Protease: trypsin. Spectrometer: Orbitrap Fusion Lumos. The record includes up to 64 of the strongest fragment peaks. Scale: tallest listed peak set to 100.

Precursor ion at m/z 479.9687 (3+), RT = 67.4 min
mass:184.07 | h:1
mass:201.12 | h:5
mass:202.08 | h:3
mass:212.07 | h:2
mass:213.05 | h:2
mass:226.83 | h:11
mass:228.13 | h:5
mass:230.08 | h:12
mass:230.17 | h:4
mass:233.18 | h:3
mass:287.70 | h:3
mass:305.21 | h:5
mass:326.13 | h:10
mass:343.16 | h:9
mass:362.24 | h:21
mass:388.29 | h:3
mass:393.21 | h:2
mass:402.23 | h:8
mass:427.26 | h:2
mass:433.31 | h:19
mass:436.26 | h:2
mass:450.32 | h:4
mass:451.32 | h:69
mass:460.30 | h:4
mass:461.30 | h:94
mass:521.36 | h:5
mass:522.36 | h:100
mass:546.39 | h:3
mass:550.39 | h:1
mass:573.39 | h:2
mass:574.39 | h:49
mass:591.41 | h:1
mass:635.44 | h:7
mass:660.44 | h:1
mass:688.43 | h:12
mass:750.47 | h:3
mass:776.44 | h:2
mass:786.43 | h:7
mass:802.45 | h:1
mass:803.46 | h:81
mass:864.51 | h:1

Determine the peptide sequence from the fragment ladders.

The 3+ precursor ion, m/z 479.9687, has neutral mass 1436.884 Da.

y series, read from the C-terminus, starting from water plus a proton (19.018):
y1 451.32: +432.30 = K(+304.21)
y2 522.36: +71.04 = A
y3 635.44: +113.08 = L/I
y4 750.47: +115.03 = D
y5 864.51: +114.04 = N
Going from the last y ion to the whole peptide (MH+): 573.38 = a gap, perhaps L/I + R, after taking off the terminal +304.21

b series, reading in from the N-terminus, initial value a proton (1.007):
b1 362.24: +361.23 = G with the terminal +304.21
b2 461.30: +99.06 = V
b3 574.39: +113.09 = L/I
b4 688.43: +114.04 = N
b5 803.46: +115.03 = D
Beyond the last b ion, up to the whole peptide (MH+, less water): 616.42 = a stretch that the mass alone does not identify

Result: [TMTpro]-GVLNDLAK[TMTpro], 1436.885 Da (calculated). These steps cannot tell L from I.

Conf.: 0.98
Annotation: internal ND-CO at 202.08 | internal LN at 228.13 | internal ND at 230.08 | whole tag at 305.21 | internal LND at 343.16 | b_1 at 362.24 | a_2 at 433.31 | y_1 at 451.32 | b_2 at 461.30 | y_2 at 522.36 | a_3 at 546.39 | b_3 at 574.39 | y_3 at 635.44 | a_4 at 660.44 | b_4 at 688.43 | y_4 at 750.47 | b_5-NH3 at 786.43 | b_5 at 803.46 | y_5 at 864.51